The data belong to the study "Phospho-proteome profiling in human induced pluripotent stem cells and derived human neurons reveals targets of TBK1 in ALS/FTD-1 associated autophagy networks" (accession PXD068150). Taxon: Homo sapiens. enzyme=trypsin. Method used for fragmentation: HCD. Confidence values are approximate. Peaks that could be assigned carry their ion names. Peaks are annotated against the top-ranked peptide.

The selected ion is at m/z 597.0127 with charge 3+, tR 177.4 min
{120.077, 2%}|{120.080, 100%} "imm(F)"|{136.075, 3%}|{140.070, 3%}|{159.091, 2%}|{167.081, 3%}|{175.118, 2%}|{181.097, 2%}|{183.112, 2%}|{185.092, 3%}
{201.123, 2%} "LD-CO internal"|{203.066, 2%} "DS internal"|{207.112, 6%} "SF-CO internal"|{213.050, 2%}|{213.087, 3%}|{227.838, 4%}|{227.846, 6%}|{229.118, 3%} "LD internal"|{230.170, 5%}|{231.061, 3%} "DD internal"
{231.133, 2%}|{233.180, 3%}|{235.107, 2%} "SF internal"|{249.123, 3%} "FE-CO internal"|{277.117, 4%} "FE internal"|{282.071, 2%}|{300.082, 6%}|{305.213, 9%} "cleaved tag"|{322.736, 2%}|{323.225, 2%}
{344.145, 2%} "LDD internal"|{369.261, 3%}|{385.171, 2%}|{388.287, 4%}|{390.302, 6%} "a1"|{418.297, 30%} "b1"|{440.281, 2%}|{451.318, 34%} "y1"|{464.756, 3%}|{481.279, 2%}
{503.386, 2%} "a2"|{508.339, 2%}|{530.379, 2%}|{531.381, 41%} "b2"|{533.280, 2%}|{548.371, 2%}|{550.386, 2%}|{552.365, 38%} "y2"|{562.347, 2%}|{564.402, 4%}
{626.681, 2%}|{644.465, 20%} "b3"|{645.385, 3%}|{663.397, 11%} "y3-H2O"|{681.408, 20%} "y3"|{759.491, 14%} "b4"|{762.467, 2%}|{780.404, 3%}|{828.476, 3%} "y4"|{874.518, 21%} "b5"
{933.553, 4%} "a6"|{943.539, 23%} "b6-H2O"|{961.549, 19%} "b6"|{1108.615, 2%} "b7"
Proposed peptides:
1. [+304.2071]-LLLDDSFETK[+304.2071] | 99%
PTMs: a TMTpro tag on the N-terminus and a TMTpro tag on K10
Molecular formula: C69[13C]14H135N13[15N]4O25
Intensity explained: 81%
Backbone bonds with an ion: 9 of 9
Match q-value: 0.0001
Taxon: Homo sapiens
Neutral mass: 1788.016 Da
Order not shown by the fragments: none